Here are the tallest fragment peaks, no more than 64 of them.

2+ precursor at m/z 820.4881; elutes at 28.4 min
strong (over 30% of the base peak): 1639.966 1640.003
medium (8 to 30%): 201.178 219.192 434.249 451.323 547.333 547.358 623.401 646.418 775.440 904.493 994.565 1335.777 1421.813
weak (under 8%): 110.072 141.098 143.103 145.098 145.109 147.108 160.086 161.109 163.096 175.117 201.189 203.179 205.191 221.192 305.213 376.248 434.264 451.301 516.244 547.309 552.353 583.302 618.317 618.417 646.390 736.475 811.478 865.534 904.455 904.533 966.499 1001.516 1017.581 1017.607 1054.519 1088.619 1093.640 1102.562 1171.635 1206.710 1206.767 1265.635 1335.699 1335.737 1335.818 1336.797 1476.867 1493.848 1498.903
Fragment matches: y1 at 451.323, y3 at 623.401, y4 at 736.475, y5 at 865.534, y6 at 994.565, y7 at 1093.640, y8 at 1206.710, b1 at 434.249, b2 at 547.333, b3 at 646.418, b4 at 775.440, b5 at 904.493, b6 at 1017.581, b7 at 1088.619, b8-H2O at 1171.635, a3 at 618.417, p-H2O 2+ at 811.478, p at 1639.966, cleaved tag at 305.213
Best candidate: (+304.21)-ELVEEIATK(+304.21) (99%)
Modifications: an iTRAQ 8-plex tag on the N-terminus and an iTRAQ 8-plex tag on K9 | Molecular formula: C59[13C]14H126N16[15N]2O23 | Theoretical neutral mass: 1638.9654 Da | Precursor error: -2.3 ppm | Share of listed intensity explained: 48% | Cleavages seen: 8 of 8 | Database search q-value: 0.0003 | Protein match: Large ribosomal subunit protein eL8 (rpl7ae, A0A097QVG5) | Protein's organism: Thermococcus eurythermalis | Neutral mass: 1638.962 Da | Residues the ladder does not order: none

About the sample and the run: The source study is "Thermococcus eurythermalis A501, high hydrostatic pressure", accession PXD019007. Sample origin: Thermococcus eurythermalis. Sample conditions: strain: A501; material: cells; medium: Thermococcales rich medium; genome: CP008887-CP008888. The proteins were cleaved with trypsin. These spectra were measured on TripleTOF 5600.